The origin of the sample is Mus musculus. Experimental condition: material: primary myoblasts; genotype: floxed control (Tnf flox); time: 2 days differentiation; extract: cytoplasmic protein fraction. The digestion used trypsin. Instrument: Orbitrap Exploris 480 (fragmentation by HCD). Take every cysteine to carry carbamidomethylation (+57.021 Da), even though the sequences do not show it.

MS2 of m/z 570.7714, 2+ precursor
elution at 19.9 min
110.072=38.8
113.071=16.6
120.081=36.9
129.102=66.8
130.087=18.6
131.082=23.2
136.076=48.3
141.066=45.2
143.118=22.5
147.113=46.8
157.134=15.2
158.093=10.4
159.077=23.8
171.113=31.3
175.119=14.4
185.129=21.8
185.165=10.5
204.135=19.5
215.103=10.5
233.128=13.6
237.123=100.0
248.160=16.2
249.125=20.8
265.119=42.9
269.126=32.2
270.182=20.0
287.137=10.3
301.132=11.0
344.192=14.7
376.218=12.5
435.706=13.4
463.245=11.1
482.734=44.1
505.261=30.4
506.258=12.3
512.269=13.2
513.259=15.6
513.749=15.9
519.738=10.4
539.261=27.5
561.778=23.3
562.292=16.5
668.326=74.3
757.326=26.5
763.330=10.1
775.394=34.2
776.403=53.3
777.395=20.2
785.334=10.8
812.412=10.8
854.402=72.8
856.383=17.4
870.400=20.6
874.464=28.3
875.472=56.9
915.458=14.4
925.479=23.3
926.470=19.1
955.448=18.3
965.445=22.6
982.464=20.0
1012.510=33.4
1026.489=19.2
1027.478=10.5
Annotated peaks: {"y1 +K": 147.113, "y2 +T": 248.160, "y3 +Q": 376.218, "y4 +E": 505.261, "y5 +Y": 668.326, "y6 +W": 854.402, "y7 +Q": 982.464, "b2 +GT": 159.077, "b3 +Q": 287.137, "y1-H2O": 129.102, "y1-NH3": 130.087, "y7-NH3": 965.445, "y7-H2O^2": 482.734, "b2-H2O": 141.066, "b3-H2O": 269.126, "a2": 131.082, "imm(Y)": 136.076}
First choice: GTQWYEQTK
Certainty: almost certain
Modifications: none
Formula: C51H73N13O17
Calculated mass: 1139.5247 Da
Mass error: +3.1 ppm
Explained intensity: 37%
Backbone bonds with an ion: 7 of 8
Protein: Anaphase-promoting complex subunit 1 (Anapc1, P53995)
Position in protein: 1640-1648
Protein's organism: Mus musculus